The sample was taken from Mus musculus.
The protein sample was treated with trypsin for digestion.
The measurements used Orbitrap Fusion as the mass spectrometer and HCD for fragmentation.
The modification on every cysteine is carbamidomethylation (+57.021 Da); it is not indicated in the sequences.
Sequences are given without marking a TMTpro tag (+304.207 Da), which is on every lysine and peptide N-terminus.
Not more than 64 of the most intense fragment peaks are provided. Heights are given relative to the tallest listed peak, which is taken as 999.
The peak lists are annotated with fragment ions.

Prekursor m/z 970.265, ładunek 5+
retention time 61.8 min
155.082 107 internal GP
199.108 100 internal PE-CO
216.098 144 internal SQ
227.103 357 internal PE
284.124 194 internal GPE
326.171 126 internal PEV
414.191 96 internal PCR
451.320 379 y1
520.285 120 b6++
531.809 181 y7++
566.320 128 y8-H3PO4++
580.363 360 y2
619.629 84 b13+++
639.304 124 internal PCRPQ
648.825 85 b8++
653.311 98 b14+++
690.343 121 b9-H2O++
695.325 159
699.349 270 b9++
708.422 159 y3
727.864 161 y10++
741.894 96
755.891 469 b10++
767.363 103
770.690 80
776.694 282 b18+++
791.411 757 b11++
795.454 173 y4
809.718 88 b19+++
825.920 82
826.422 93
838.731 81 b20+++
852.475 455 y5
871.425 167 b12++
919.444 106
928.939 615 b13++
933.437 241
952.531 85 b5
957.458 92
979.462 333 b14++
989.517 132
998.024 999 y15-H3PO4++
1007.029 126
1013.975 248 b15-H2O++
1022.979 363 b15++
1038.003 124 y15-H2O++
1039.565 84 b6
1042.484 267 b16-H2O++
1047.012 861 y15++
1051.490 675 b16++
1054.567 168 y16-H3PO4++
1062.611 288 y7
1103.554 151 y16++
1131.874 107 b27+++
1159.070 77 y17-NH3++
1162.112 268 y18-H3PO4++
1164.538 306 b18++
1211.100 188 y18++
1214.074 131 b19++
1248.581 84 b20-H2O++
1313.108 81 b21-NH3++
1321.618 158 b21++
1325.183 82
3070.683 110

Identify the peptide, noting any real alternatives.
QRPHESPCTLACDTSGPEVSQIPCRPQPQS(+79.97)PLGSQEK
Confidence in the match: high, 99%

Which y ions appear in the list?
y1, y2, y3, y4, y5, y7, y10, y15, y16 and y18.

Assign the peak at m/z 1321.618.
m/z 1321.618 is due to b21++, that is, the first 21 residues (QRPHESPCTLACDTSGPEVSQ), charge 2+.

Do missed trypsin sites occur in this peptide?
No missed cleavages.

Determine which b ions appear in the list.
b5, b6, b8, b9, b10, b11, b12, b13, b14, b15, b16, b18, b19, b20, b21 and b27.